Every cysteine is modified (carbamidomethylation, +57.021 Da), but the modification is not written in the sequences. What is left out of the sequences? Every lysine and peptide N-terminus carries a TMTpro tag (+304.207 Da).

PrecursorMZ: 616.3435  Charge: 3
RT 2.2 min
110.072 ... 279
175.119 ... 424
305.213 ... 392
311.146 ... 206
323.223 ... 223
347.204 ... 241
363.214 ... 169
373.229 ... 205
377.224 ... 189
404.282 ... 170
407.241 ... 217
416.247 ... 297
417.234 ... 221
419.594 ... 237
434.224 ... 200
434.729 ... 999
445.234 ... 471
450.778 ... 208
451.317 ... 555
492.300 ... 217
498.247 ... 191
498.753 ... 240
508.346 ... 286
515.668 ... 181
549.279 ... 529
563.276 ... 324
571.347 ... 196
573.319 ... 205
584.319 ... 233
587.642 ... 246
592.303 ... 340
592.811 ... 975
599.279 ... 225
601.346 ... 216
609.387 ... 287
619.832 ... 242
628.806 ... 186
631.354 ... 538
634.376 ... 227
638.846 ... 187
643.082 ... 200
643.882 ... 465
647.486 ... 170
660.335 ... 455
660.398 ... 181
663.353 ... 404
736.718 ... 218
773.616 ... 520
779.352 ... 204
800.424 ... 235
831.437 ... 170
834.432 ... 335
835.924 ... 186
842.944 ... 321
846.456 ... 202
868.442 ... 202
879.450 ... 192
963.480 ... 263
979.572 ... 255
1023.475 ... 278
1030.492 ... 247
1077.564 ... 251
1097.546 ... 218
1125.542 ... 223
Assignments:
* 451.317 = y1+ +K
* 508.346 = y2+ +G
* 609.387 = y3+ +T
* 979.572 = y6+ +QEL
* 868.442 = b4+
* 434.729 = b4++
* 498.753 = b5++ +Q
* 1125.542 = b6+ +E
* 563.276 = b6++
* 1077.564 = y7-NH3+
* 1097.546 = a6+
* 305.213 = cleaved tag
Suggested sequence: RYEDQELTGK (very strong)
Formula: C68[13C]14H133N17[15N]4O26
Bond coverage: 6 of 9
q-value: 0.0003
Taxon: Homo sapiens
Precursor neutral mass: 1846.009 Da
Order taken from the database: R1-D4

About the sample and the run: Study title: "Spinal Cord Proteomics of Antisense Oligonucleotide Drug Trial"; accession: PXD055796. The analysed material came from Homo sapiens. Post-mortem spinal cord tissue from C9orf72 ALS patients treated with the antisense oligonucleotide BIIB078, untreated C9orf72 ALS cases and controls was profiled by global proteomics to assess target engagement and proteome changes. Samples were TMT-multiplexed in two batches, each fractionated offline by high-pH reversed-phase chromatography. Sample details: run type: fraction series; material: spinal cord tissue; extract: high-pH reversed-phase peptide fraction; fraction: 62. The peptides result from digestion with trypsin. Instrument: Orbitrap Astral (fragmentation by HCD).